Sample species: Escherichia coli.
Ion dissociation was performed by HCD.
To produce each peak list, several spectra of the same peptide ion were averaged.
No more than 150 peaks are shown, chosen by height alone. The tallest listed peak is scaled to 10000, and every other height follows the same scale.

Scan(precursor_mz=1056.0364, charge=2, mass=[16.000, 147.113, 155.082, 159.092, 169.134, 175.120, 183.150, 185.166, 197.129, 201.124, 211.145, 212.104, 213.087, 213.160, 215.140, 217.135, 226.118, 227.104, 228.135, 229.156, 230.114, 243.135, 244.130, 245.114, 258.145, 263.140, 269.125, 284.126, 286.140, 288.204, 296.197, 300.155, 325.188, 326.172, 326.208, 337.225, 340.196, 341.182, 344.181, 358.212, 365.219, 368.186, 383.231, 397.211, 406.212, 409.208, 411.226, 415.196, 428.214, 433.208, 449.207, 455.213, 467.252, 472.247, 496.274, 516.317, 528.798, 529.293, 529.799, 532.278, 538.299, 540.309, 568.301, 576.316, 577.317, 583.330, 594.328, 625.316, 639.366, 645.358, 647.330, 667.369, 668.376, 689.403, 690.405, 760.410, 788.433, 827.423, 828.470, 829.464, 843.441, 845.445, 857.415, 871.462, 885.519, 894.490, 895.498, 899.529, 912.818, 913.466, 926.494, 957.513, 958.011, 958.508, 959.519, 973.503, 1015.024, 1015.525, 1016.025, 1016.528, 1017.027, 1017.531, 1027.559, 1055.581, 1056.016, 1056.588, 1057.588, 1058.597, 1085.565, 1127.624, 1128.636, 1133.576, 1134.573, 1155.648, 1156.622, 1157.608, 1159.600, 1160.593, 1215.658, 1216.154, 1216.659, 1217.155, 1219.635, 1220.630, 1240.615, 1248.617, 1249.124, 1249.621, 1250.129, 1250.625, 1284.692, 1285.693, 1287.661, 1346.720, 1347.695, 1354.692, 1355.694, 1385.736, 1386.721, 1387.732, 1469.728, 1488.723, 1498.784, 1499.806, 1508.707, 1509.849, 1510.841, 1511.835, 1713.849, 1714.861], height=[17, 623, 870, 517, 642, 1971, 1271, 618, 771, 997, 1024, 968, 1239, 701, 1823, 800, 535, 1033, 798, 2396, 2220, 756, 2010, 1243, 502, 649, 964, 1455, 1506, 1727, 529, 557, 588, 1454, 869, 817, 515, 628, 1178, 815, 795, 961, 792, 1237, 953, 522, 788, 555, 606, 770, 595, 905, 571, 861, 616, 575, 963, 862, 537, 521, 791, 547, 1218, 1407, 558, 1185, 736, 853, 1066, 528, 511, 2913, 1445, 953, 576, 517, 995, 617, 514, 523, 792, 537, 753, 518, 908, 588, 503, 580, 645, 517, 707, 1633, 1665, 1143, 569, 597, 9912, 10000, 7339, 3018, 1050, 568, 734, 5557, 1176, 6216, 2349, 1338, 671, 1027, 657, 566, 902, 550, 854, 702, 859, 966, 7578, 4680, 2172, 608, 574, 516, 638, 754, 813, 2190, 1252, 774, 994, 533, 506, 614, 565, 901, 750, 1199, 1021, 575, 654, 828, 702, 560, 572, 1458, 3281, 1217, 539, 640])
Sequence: DGLYYLTEQ[+0.9840]QAQAILDLR (favoured) or DGLYYLTEQQ[+0.9840]AQAILDLR (outside chance)
Too few site-determining ions to place the modification firmly.
Ions assigned (first sequence): y1 at 175.120; y2 at 288.204; b3 at 286.140; y12 at 1386.721; y10 at 1156.622; y10 isotope at 1157.608; b4 at 449.207; y8 at 899.529; y12 isotope at 1387.732; y4 at 516.317; y13 at 1499.806; y15 2+ at 913.466; a3 at 258.145